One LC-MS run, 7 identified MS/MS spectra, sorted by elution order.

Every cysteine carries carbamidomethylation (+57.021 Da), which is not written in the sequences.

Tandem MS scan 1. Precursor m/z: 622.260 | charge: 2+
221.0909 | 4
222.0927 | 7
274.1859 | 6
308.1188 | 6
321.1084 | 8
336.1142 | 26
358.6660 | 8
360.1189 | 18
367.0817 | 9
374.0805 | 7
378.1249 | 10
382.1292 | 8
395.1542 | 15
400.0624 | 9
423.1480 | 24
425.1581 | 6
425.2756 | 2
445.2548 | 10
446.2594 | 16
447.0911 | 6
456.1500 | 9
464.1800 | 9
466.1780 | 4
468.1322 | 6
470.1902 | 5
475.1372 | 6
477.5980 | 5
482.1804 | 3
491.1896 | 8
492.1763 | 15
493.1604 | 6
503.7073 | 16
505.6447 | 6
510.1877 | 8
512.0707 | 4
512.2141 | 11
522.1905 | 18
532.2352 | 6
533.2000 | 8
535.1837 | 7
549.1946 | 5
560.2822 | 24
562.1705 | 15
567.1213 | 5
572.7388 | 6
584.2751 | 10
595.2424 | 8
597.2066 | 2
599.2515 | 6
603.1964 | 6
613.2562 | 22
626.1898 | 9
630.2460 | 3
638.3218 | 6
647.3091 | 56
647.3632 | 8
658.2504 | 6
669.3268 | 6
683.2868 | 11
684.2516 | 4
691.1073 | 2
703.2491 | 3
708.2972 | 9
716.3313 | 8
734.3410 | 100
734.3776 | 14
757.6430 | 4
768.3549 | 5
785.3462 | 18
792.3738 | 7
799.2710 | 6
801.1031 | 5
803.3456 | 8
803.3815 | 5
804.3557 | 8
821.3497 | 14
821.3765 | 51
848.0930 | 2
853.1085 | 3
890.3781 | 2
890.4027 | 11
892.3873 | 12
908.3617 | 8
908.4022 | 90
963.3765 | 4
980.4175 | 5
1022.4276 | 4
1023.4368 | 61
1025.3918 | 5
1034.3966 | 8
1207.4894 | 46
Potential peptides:
1. GYDSSSSDGNVR	99%
Bond coverage: 8 of 11
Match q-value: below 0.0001
Protein match: Glycosyltransferase family 1 protein (CCNA_03922, A0A0H3J1H3)
Peak identities:
274.1859  y2
445.2548  y4
560.2822  y5
647.3091  y6
734.3410  y7
821.3765  y8
908.4022  y9
1023.4368  y10
512.2141  y10^2
221.0909  b2
336.1142  b3
423.1480  b4
510.1877  b5
597.2066  b6
684.2516  b7
799.2710  b8
716.3313  y7-H2O
358.6660  y7-H2O^2
804.3557  y8-NH3
890.4027  y9-H2O
503.7073  y10-NH3^2
492.1763  b5-H2O
308.1188  a3
395.1542  a4
613.2562  p-H2O^2

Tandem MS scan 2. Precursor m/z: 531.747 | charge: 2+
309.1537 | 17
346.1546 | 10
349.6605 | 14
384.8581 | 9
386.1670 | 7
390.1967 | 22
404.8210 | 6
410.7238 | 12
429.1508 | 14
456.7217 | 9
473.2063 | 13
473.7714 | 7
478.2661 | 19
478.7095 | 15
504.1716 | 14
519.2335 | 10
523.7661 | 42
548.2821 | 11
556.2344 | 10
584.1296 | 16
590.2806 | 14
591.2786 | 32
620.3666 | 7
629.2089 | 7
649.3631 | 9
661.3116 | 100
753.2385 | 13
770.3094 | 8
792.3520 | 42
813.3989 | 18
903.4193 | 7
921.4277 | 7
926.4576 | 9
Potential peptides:
1. AAQMAAEDAGK	99%
Bond coverage: 5 of 10
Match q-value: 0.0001
Protein match: Small ribosomal subunit protein uS11 (rpsK, B8H4F7)
Peak identities:
390.1967  y4
519.2335  y5
590.2806  y6
661.3116  y7
792.3520  y8
770.3094  b8-H2O

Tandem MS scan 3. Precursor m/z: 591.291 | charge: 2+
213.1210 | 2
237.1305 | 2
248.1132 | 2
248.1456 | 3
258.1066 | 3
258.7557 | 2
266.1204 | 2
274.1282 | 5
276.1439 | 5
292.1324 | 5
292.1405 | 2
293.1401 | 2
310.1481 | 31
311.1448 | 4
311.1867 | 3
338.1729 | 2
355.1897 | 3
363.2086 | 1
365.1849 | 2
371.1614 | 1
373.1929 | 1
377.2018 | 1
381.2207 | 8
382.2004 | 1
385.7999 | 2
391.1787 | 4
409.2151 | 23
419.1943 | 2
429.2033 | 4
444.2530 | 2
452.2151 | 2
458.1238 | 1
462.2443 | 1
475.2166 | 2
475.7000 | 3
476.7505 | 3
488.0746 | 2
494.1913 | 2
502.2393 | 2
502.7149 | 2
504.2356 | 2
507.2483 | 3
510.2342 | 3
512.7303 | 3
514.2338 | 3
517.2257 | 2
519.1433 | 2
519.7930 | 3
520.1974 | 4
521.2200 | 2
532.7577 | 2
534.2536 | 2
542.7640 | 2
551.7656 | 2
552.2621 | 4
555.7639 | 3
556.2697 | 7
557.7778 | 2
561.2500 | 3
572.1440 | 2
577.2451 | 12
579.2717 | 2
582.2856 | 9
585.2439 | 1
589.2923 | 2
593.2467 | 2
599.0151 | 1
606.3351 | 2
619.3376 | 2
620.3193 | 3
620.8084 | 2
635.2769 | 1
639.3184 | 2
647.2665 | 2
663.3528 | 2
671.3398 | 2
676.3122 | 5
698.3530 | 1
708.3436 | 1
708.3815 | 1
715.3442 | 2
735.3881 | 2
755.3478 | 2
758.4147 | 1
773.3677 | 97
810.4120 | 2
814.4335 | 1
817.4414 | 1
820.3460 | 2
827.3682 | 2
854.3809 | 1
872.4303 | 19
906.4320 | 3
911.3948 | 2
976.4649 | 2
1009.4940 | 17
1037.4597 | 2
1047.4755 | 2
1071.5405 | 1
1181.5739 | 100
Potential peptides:
1. ATHVPVGEDQ[+0.9840]K	95%
Bond coverage: 8 of 10
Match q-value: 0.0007
Protein match: Tryptophan--tRNA ligase (trpS, Q9AC05)
Peak identities:
391.1787  y3
577.2451  y5
676.3122  y6
773.3677  y7
872.4303  y8
1009.4940  y9
555.7639  y10^2
310.1481  b3
409.2151  b4
906.4320  b9
755.3478  y7-H2O
292.1405  b3-H2O
381.2207  a4
582.2856  p-H2O^2
1181.5739  p

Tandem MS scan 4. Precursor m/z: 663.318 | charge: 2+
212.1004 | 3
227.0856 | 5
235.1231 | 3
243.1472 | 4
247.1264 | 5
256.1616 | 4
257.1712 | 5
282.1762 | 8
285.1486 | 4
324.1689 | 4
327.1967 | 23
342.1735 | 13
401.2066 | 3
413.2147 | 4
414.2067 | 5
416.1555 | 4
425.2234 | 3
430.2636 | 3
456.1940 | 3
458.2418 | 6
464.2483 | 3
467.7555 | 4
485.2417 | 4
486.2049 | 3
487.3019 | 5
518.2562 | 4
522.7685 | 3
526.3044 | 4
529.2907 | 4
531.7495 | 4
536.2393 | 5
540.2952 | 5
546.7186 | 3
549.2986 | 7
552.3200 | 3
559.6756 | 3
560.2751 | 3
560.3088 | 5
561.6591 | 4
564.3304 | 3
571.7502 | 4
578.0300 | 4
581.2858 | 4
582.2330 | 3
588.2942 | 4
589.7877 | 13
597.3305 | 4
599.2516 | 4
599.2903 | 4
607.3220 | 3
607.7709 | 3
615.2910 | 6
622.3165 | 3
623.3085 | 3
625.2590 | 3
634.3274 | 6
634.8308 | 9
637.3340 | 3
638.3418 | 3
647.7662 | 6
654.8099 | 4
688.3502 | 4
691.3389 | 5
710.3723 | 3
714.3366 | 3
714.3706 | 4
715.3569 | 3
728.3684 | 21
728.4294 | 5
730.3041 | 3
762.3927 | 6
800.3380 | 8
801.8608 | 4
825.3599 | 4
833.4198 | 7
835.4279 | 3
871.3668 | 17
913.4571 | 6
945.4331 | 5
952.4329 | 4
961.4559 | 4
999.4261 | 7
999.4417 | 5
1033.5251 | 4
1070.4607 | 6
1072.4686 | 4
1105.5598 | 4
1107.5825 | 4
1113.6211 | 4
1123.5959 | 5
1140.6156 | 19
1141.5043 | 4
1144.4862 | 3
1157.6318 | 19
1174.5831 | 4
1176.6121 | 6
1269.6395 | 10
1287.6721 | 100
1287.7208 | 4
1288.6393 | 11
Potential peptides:
1. LAAAQAAMANKVE with a potassium ion in place of a proton (+37.956 Da); the site is not settled	90%
Protein match: Pyruvate, phosphate dikinase (CCNA_01538, A0A0H3C7L8)
Peak identities:
800.3380  y7
871.3668  y8
999.4261  y9
1070.4607  y10
1141.5043  y11
256.1616  b3
327.1967  b4
526.3044  b6
597.3305  b7
728.3684  b8
913.4571  b10
1140.6156  b12
710.3723  b8-H2O
1123.5959  b12-NH3
654.8099  p-NH3^2
342.1735  internal-AAAQ

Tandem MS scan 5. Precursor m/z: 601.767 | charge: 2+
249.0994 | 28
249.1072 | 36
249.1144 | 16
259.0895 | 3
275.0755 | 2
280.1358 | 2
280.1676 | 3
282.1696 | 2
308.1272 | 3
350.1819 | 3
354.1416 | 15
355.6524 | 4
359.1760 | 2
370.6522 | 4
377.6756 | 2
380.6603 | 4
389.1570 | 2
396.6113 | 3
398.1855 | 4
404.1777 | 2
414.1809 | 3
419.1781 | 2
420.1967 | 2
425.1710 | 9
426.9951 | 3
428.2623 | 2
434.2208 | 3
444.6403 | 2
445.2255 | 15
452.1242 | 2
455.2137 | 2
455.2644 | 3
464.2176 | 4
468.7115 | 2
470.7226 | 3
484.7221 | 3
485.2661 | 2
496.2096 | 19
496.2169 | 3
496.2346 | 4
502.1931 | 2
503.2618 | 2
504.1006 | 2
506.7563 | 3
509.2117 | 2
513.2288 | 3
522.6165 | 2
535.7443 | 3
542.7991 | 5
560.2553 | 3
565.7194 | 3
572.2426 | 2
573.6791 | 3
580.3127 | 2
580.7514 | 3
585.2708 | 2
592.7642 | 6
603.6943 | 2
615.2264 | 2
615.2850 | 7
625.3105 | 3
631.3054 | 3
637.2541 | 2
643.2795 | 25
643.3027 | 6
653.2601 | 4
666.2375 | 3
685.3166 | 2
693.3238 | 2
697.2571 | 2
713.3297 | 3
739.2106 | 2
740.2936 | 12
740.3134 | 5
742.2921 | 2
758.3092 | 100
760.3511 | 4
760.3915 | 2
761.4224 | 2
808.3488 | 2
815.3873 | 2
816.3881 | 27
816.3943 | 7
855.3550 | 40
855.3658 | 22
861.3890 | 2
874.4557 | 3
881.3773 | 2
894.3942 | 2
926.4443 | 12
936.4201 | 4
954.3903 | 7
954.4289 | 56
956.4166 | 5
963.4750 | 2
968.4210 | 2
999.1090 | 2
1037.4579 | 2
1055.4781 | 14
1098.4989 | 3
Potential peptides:
1. DTHAAFDPVTE	99%
Bond coverage: 8 of 10
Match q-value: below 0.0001
Protein match: Histidinol-phosphatase (CCNA_02335, A0A0H3CA67)
Peak identities:
249.1072  y2
445.2255  y4
560.2553  y5
354.1416  b3
425.1710  b4
496.2169  b5
643.2795  b6
758.3092  b7
855.3658  b8
954.4289  b9
1055.4781  b10
760.3511  y7-H2O
484.7221  y9-H2O^2
740.2936  b7-H2O
370.6522  b7-H2O^2
419.1781  b8-H2O^2
936.4201  b9-H2O
468.7115  b9-H2O^2
1037.4579  b10-H2O
615.2850  a6
592.7642  p-H2O^2

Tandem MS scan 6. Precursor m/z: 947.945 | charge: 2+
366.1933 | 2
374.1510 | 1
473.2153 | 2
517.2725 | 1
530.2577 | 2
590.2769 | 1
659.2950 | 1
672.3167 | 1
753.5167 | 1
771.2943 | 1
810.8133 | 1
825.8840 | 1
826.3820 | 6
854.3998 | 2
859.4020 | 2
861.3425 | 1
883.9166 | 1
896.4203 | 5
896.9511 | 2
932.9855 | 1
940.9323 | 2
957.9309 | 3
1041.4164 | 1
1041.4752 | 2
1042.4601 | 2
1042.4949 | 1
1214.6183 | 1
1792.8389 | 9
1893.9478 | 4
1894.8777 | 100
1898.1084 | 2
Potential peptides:
1. MLMNNLHPDVAERPEE	90%
Bond coverage: 5 of 15
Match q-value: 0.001
Protein match: Urocanate hydratase (hutU, B8H2R9)
Peak identities:
374.1510  y3
530.2577  y4
659.2950  y5
1041.4752  y9
825.8840  y14^2
854.3998  b7
1894.8777  p

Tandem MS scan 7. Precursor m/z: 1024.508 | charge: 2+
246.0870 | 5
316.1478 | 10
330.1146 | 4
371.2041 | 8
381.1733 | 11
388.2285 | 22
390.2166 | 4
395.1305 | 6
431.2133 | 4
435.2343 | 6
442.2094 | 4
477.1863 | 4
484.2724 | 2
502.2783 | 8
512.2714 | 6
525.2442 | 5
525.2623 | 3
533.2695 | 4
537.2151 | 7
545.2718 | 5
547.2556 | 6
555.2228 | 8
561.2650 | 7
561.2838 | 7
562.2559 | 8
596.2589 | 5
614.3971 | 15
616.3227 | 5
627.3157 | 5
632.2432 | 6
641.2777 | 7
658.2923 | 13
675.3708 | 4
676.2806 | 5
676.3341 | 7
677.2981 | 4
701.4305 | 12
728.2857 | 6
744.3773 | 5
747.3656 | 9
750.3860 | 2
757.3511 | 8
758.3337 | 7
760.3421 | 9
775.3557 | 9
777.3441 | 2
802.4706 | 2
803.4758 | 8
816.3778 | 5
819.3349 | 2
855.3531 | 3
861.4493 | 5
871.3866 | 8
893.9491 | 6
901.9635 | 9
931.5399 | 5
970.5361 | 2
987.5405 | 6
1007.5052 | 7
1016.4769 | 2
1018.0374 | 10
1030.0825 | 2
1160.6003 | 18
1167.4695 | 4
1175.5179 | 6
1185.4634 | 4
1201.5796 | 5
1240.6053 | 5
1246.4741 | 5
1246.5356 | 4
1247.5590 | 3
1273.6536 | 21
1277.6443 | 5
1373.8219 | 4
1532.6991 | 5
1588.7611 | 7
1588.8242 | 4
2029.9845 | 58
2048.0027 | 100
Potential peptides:
1. MNTLTDVNGDGQTSLINVR	99%
Bond coverage: 9 of 18
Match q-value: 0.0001
Protein match: TonB-dependent receptor (CCNA_03248, A0A0H3CB68)
Peak identities:
388.2285  y3
614.3971  y5
701.4305  y6
802.4706  y7
987.5405  y9
1273.6536  y12
744.3773  y14^2
1588.7611  y15
901.9635  y17^2
246.0870  b2
561.2650  b5
775.3557  b7
1246.5356  b12
371.2041  y3-NH3
970.5361  y9-NH3
330.1146  b3-NH3
442.2094  b4-H2O
658.2923  b6-H2O
757.3511  b7-H2O
758.3337  b7-NH3
871.3866  b8-H2O
533.2695  a5
747.3656  a7
2048.0027  p
316.1478  internal-TDV
431.2133  internal-TLTD

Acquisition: The sample material stems from Caulobacter vibrioides NA1000. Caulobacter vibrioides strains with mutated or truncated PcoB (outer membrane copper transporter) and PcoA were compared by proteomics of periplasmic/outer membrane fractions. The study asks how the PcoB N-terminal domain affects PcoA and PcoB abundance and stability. Recorded for this sample: strain: NA1000; medium: PYE. Digestion of the proteins employed trypsin. These spectra were measured on timsTOF Pro.